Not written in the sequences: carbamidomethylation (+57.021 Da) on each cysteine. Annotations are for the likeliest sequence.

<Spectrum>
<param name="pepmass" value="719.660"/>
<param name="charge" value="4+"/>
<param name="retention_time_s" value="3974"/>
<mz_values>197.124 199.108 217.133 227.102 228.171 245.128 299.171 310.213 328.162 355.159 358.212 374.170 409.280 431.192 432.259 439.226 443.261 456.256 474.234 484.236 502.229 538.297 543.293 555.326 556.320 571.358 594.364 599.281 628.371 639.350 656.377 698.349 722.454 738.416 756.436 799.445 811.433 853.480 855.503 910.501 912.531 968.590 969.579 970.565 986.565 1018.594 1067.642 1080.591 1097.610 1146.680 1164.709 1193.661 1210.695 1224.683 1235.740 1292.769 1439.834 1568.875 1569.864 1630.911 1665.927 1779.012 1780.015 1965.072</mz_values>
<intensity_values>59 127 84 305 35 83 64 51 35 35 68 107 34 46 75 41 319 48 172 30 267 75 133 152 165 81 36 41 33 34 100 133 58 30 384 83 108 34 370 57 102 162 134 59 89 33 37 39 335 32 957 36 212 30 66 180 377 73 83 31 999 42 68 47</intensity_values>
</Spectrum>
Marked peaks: y4 443.261, y5 +K 571.358, y7 +GQ 756.436, y8 +V 855.503, y9 +I 968.590, y11 +PV 1164.709, y12 +A 1235.740, y13 +G 1292.769, y14 +F 1439.834, y15 +E 1568.875, y16 +P 1665.927, y17 +L 1779.012, b2 +VK 228.171, b5 +QAQ 555.326, b7 +PF 799.445, b8 +L 912.531, b10 +GQ 1097.610, b11 +L 1210.695, b26+++ 910.501, b5-NH3 538.297, b10-NH3 1080.591, b11-NH3 1193.661, internal PE-CO 199.108, internal PF-CO 217.133, internal PE 227.102, internal PF 245.128, internal LGQ 299.171, internal PVI 310.213, internal QAQ 328.162, internal PFL 358.212, internal PEF 374.170, internal PVIV 409.280, internal PEFG 431.192, internal KQAQ 456.256, internal PEFGA 502.229, internal PFLGQ 543.293, internal PVIVGQ 594.364, internal PEFGAP 599.281, internal PFLGQL 656.377, y17 13C 1780.015
Possible peptides:
1. VKQAQPFLGQLPEFGAPVIVGQKPAQK	near certain, 99%
Modifications: none; Monoisotopic mass: 2874.6120 Da; Bonds covered: 17 of 26; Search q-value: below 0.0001; Measured neutral mass: 2874.611 Da; Order taken from the database: V1-K2, Q3-Q5, P6-F7, G9-Q10, P17-V18, G21-Q22, P24-Q26

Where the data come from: organism=Sordaria macrospora. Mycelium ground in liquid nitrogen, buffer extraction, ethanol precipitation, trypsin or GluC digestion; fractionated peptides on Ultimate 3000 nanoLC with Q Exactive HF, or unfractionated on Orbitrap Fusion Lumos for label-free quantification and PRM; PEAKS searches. Experimental condition: strain: R19027 (wild type); genotype: wild type; genome: PRJNA391581; material: mycelium; time: 7 days; medium: BMM liquid medium; method: trypsin digestion, pH 8. The peptides result from digestion with trypsin.